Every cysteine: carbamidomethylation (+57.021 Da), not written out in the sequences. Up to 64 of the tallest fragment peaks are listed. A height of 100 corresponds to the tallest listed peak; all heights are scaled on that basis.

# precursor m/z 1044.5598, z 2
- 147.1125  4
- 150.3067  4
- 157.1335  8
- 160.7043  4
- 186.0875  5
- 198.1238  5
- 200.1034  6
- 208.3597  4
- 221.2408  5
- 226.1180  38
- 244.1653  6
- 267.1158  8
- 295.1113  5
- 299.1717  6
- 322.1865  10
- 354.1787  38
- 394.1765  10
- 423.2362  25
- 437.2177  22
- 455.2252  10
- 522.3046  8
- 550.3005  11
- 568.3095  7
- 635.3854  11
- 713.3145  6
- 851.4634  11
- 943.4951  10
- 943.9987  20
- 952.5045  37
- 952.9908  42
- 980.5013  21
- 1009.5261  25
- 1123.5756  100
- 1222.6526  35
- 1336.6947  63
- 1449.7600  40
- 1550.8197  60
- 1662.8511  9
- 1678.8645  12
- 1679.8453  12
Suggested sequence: ALPQQTLNVNSASELVTFR (almost certain, 99%)
Mods: none | Backbone bonds with an ion: 13 of 18 | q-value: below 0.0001 | From protein: 1,4-dihydroxy-2-naphthoate octaprenyltransferase (B9G79_15595, A0A1Z3NBQ9) | Protein positions: 28-46
What each peak is: 157.1335 a(2); 198.1238 internal-PQ-CO; 226.1180 internal-PQ; 322.1865 y(2); 354.1787 internal-PQQ; 423.2362 y(3); 455.2252 internal-PQQT; 522.3046 y(4); 568.3095 internal-PQQTL; 635.3854 y(5); 851.4634 y(7); 943.4951 y(17)-H2O++; 943.9987 y(17)-NH3++; 952.5045 y(17)++; 1009.5261 y(9); 1123.5756 y(10); 1222.6526 y(11); 1336.6947 y(12); 1449.7600 y(13); 1550.8197 y(14); 1678.8645 y(15)

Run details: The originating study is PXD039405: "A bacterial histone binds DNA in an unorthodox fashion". Sample details: organism: Bdellovibrio bacteriovorus; material: cells; extract: whole cell extract; method: Q Exactive, HCD, 120 min gradient. Digest: trypsin. Frag. method: HCD.